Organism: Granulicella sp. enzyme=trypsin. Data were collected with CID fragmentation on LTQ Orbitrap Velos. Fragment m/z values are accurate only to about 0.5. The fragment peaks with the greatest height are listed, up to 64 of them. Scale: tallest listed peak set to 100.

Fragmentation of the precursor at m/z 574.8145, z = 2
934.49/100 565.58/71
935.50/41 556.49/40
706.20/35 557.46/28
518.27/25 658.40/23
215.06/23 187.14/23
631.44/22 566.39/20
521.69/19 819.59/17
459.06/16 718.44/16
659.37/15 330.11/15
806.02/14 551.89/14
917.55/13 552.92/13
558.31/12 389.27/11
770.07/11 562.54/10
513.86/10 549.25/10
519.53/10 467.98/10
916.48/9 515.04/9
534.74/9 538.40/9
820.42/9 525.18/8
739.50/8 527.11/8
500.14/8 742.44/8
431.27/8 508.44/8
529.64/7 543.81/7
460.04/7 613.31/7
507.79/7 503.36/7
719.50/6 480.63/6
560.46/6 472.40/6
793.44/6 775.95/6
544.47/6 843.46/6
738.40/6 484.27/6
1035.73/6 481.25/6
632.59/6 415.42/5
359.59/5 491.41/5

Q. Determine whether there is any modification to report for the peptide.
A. Modifications to report: none.

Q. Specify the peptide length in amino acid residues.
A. 10 residues.

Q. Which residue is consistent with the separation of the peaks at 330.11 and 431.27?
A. They sit 101.16 apart, and that matches threonine (T) (residue mass 101.05).

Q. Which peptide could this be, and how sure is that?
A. {"TLDTSIETIR": 0.99}

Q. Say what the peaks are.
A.
ion	m/z
a2	187.14
b2	215.06
b3	330.11
y3	389.27
b4	431.27
y8(2+)	467.98
y4 or b5	518.27
p-H2O(2+)	565.58
y5	631.44
y5+i	632.59
y6	718.44
y6+i	719.50
b7-H2O	742.44
y7	819.59
y7+i	820.42
b8-H2O	843.46
y8-H2O	916.48
y8	934.49
y8+i	935.50

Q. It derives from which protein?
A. Protein translocase subunit SecD (secD, A0A4Q0T4Q8, Granulicella sibirica), residues 147 to 156.

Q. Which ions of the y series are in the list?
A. y3, y5, y6, y7 and y8.

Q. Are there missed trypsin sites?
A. It has none.